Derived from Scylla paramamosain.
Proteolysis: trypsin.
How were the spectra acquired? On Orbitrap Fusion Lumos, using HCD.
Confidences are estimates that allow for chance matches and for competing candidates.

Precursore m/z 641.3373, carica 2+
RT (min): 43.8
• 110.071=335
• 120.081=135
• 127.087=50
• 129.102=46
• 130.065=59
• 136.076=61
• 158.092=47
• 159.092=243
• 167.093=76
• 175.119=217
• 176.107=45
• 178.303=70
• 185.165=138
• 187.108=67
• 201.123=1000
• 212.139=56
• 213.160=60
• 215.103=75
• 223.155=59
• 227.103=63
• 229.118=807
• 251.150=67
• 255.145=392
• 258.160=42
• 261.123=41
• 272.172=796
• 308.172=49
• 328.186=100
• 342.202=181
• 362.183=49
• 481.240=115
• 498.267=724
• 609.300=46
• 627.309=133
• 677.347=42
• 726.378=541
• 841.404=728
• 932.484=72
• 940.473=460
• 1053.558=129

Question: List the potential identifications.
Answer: {"DLLVDVEPEPR": "99%"}

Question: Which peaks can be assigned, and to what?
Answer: {"y1-NH3": 158.092, "y1": 175.119, "LV-CO internal": 185.165, "VD-CO internal": 187.108, "a2": 201.123, "LV internal": 213.160, "VD internal": 215.103, "EP internal": 227.103, "b2": 229.118, "y2-NH3": 255.145, "y2": 272.172, "LVD internal": 328.186, "b3": 342.202, "y4-NH3": 481.240, "y4": 498.267, "y5-H2O": 609.300, "y5": 627.309, "y6": 726.378, "y7": 841.404, "y8": 940.473, "y9": 1053.558}

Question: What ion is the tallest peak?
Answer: Identity of m/z 201.123: a2 - the first 2 residues (DL), charge 1+, minus CO.

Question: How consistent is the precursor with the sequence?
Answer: A theoretical m/z of 641.3379 puts the error at -0.9 ppm.

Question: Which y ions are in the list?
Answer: y1, y2, y4, y5, y6, y7, y8 and y9.

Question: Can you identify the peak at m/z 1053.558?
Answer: The m/z 1053.558 peak is y9, meaning the last 9 residues (LVDVEPEPR), charge 1+.